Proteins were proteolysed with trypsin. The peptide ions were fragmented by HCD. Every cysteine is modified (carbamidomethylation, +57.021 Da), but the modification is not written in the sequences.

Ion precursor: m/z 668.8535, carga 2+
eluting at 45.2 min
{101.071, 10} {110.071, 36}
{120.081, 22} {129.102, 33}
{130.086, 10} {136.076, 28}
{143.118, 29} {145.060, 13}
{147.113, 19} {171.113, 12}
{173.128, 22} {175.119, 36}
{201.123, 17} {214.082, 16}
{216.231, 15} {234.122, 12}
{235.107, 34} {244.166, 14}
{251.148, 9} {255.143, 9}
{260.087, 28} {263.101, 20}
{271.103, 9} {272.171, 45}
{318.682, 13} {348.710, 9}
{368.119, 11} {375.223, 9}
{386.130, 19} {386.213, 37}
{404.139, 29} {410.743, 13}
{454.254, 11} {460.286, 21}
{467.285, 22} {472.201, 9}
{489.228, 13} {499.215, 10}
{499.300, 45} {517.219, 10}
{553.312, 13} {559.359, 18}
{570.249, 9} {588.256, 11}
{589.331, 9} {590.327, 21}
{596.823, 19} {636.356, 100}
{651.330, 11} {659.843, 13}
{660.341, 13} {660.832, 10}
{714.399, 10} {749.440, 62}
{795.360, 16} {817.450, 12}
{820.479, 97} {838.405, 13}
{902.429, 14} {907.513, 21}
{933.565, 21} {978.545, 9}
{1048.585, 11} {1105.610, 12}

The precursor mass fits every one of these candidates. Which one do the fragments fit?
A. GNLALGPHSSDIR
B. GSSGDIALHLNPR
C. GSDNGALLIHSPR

B fits best. Matching b and y ions: 1 for A, 20 for B and 5 for C.

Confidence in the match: almost certain, 99%
Fragment ions: {"110.071": "imm H", "145.060": "b2", "175.119": "y1", "214.082": "b3-H2O", "251.148": "LH internal", "255.143": "y2-NH3", "260.087": "SGD internal", "271.103": "b4-H2O", "272.171": "y2", "375.223": "y6(2+)", "386.130": "b5-H2O", "386.213": "y3", "404.139": "b5", "410.743": "y7(2+)", "467.285": "y8(2+)", "489.228": "a6", "499.215": "b6-H2O", "499.300": "y4", "517.219": "b6", "553.312": "y10(2+)", "570.249": "b7-H2O", "588.256": "b7", "596.823": "y11(2+)", "636.356": "y5", "659.843": "precursor-H2O(2+)", "660.341": "precursor-NH3(2+)", "749.440": "y6", "820.479": "y7", "838.405": "b9", "933.565": "y8", "1048.585": "y9", "1105.610": "y10"}